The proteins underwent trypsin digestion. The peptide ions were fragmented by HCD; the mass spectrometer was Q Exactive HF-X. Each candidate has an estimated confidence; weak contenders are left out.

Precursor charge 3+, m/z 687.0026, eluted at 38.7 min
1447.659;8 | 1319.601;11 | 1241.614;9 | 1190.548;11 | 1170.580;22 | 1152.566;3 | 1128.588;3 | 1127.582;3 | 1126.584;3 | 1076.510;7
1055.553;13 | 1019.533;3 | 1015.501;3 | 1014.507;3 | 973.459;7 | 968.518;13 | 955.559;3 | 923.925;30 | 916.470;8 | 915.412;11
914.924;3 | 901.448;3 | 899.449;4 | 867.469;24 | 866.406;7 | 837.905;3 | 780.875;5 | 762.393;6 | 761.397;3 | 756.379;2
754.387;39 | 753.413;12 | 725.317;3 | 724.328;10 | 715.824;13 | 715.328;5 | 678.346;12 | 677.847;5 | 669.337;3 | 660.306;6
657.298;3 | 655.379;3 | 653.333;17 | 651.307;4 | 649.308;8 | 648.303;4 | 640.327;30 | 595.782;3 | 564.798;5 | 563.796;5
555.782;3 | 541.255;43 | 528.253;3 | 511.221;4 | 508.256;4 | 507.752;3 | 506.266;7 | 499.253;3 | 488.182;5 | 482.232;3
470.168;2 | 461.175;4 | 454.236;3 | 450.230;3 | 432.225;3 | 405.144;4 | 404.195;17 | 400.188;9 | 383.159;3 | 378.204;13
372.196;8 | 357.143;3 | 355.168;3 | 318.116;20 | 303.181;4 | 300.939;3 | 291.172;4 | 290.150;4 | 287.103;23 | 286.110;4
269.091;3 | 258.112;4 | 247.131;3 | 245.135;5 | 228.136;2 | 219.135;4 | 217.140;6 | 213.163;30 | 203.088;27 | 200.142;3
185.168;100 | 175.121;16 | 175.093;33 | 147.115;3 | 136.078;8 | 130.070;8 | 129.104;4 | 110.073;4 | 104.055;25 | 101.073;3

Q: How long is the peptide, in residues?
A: 17 residues in total.

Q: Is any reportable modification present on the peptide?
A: Yes; deamidation on N3 and carbamidomethylation on C10.

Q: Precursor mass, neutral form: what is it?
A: 2057.986 Da, the result of (m/z minus 1.00728) times 3.

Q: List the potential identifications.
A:
* IVN[Deamidated]GNIQENC[Carbamidomethyl]YIVHNDR (99%)

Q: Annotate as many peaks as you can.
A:
175.121  y1
290.150  y2
404.195  y3
541.255  y4
640.327  y5
753.413  y6
916.470  y7
1076.510  y8
1190.548  y9
595.782  y9++
1319.601  y10
660.306  y10++
1447.659  y11
724.328  y11++
780.875  y12++
837.905  y13++
866.406  y14++
923.925  y15++
973.459  y16++
649.308  y16+++
213.163  b2
499.253  b5
899.449  y7-NH3
450.230  y7-NH3++
651.307  y10-H2O++
715.328  y11-H2O++
715.824  y11-NH3++
914.924  y15-H2O++
915.412  y15-NH3++
482.232  b5-NH3
185.168  a2
200.142  internal-NI-CO
228.136  internal-NI
258.112  internal-QE
287.103  internal-N[Deamidated]GN
400.188  internal-N[Deamidated]GNI
101.073  immonium Q
110.073  immonium H
136.078  immonium Y